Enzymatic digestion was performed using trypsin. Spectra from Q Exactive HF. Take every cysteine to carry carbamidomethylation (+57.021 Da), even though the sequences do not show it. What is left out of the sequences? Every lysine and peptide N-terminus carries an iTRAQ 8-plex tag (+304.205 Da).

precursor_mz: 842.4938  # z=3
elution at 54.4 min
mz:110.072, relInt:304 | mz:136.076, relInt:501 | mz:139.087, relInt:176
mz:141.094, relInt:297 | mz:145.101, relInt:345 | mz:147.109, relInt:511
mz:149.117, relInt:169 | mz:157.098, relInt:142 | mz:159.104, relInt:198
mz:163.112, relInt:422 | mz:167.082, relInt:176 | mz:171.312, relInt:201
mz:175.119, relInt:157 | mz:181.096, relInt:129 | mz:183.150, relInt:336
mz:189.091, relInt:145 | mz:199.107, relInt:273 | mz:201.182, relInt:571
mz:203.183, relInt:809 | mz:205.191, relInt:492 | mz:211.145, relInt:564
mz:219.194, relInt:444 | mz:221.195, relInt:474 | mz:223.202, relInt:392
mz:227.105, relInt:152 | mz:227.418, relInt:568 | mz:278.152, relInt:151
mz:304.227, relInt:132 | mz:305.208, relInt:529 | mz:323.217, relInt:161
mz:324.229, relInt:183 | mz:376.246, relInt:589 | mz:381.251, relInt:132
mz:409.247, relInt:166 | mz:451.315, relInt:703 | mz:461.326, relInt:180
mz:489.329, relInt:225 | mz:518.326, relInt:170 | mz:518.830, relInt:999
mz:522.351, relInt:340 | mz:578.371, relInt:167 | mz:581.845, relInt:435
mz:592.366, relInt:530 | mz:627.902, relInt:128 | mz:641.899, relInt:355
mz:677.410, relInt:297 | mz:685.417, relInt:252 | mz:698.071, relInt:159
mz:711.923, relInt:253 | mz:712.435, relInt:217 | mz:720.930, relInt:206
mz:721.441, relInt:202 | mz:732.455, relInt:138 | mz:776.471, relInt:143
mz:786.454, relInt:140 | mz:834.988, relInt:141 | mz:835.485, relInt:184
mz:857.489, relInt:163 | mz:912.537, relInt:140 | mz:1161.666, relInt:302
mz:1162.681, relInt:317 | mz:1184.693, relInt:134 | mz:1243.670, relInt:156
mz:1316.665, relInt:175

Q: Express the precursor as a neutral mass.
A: Applying (m/z − 1.00728) × 3 yields 2524.460 Da.

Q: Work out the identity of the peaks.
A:
136.076  immonium Y
305.208  cleaved tag
376.246  b1
451.315  y1
461.326  b3(2+)
489.329  b2
518.830  b4(2+)
522.351  y2
592.366  b5(2+)
641.899  b6(2+)
677.410  b7(2+)
685.417  y3
711.923  b8-18(2+)
720.930  b8(2+)
786.454  y4
834.988  b10(2+)
835.485  b10(2+) isotope
857.489  y5
1243.670  y9

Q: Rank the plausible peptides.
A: ALKDFVASIDATYAK
How sure: 99%

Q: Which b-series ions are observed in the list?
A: b1, b2, b3, b4, b5, b6, b7, b8 and b10.